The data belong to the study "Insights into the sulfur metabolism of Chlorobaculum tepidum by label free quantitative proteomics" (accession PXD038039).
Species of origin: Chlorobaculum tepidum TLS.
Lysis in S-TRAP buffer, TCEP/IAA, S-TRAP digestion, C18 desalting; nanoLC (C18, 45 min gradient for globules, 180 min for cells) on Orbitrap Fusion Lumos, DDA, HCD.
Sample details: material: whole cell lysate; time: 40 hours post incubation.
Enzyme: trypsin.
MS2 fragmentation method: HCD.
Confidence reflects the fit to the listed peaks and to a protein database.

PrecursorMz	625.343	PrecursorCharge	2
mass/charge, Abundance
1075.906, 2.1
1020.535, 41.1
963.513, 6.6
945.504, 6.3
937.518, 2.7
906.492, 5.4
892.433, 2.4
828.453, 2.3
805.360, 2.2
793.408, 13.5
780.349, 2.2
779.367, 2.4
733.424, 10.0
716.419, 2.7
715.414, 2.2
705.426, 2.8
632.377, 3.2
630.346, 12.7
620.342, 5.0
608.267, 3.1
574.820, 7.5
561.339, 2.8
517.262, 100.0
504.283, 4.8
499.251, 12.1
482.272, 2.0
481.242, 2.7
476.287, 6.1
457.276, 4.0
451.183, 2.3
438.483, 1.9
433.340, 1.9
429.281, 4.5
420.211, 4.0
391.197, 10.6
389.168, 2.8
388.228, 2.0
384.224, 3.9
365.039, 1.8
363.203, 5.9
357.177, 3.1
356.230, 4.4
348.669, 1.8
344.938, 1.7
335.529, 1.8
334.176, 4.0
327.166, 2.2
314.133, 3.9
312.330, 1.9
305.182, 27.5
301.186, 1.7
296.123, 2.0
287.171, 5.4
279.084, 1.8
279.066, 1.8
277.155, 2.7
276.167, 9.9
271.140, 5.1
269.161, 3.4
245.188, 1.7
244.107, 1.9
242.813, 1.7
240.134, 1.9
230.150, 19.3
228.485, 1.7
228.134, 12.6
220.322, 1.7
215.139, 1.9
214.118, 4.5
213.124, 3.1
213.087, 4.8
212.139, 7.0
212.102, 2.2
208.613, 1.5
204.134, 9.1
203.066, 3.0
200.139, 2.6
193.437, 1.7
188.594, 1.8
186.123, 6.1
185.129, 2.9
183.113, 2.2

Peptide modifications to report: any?
None to report.

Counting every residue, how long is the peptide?
Length: 12 residues.

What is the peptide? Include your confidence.
1) TKGGLYIPDTGK (prob. 99%)

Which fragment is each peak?
186.123 = y2-H2O | 204.134 = y2 | 212.139 = b2-H2O | 213.087 = internal-PD | 213.124 = b2-NH3 | 228.134 = internal-GGL | 230.150 = b2 | 269.161 = b3-H2O | 277.155 = internal-LY | 287.171 = b3 | 296.123 = internal-PDT-H2O | 305.182 = y3 | 314.133 = internal-PDT | 327.166 = b4-NH3 | 334.176 = internal-GLY | 356.230 = internal-KGGL | 391.197 = internal-GGLY | 420.211 = y4 | 429.281 = a5 | 457.276 = b5 | 499.251 = y5-H2O | 517.262 = y5 | 574.820 = y11++ | 620.342 = b6 | 630.346 = y6 | 705.426 = a7 | 715.414 = b7-H2O | 733.424 = b7 | 793.408 = y7 | 906.492 = y8 | 945.504 = b9 | 963.513 = y9 | 1020.535 = y10